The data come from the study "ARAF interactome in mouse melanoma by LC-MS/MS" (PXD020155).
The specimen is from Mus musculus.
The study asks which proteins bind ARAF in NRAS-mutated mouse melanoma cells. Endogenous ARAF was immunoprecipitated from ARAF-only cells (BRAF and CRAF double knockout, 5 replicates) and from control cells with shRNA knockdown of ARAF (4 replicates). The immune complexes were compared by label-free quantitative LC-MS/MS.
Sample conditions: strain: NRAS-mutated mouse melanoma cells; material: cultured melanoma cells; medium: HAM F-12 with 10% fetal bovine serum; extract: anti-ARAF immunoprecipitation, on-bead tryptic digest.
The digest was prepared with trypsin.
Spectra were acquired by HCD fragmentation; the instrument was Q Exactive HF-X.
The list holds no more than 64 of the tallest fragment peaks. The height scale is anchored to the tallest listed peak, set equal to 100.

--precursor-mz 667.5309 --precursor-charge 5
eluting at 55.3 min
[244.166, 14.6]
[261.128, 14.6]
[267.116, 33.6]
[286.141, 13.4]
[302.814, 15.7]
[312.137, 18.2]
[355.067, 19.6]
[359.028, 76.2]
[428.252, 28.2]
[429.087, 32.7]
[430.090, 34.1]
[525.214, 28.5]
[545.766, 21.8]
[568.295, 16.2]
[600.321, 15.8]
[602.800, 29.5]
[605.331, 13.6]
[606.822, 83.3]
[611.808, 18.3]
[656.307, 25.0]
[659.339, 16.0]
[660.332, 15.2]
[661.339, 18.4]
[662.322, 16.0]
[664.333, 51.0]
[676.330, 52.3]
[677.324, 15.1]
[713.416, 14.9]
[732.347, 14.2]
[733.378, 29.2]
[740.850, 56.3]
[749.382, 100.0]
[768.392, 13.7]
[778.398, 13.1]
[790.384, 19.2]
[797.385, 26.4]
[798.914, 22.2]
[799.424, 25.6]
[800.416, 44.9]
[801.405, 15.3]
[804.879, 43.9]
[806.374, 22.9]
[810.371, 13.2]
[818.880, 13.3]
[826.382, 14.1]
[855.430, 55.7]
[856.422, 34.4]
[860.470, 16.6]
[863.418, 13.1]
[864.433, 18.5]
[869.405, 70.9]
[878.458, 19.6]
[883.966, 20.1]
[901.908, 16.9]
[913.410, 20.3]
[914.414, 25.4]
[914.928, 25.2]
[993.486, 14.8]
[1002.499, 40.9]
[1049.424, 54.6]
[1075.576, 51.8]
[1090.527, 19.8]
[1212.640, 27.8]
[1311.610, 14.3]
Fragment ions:
749.382 → y13++
606.822 → y10++
869.405 → b15++
740.850 → b13++
855.430 → y7
676.330 → b12++
664.333 → y11++
804.879 → b14++
1002.499 → y8
602.800 → b11-H2O++
1212.640 → y10
797.385 → b7
798.914 → y14++
611.808 → b11++
568.295 → b10++
660.332 → b6
732.347 → b13-NH3++
768.392 → y6
605.331 → y5
286.141 → internal EVG
Candidates, best first:
1. SVSETRHPLQSEEQEVGIDPLFSYSNKTR, 99%
Modifications: none
Formula: C143H225N41O51
Calculated mass: 3332.6273 Da
Mass error: -2.8 ppm
Bond coverage: 15 of 28
Residues whose order the peaks leave open: S1-R6, P8-Q10, G17-I18, P20-L21, S25-R29